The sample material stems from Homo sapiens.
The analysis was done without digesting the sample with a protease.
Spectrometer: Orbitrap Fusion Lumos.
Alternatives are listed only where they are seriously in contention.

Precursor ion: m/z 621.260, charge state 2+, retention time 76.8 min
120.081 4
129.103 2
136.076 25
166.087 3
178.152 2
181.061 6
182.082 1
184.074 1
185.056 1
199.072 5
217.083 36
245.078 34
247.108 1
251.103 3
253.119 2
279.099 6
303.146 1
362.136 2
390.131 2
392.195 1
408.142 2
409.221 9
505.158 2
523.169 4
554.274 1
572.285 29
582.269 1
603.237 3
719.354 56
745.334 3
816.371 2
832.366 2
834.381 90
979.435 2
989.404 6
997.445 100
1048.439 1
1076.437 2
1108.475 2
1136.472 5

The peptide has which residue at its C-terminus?
Residue: phenylalanine (F).

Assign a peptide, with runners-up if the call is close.
DEYDFYRSF - almost certain

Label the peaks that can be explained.
166.09: y1
253.12: y2
409.22: y3
572.29: y4
719.35: y5
834.38: y6
997.45: y7
245.08: b2
408.14: b3
523.17: b4
989.40: b7
1076.44: b8
392.20: y3-NH3
554.27: y4-H2O
816.37: y6-H2O
979.44: y7-H2O
1108.48: y8-H2O
390.13: b3-H2O
505.16: b4-H2O
217.08: a2
1048.44: a8
251.10: int. YD-CO
279.10: int. YD
582.27: int. DFYR
120.08: imm F
136.08: imm Y

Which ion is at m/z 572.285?
mz=572.285; ion=y4; description=the last 4 residues (YRSF), charge 1+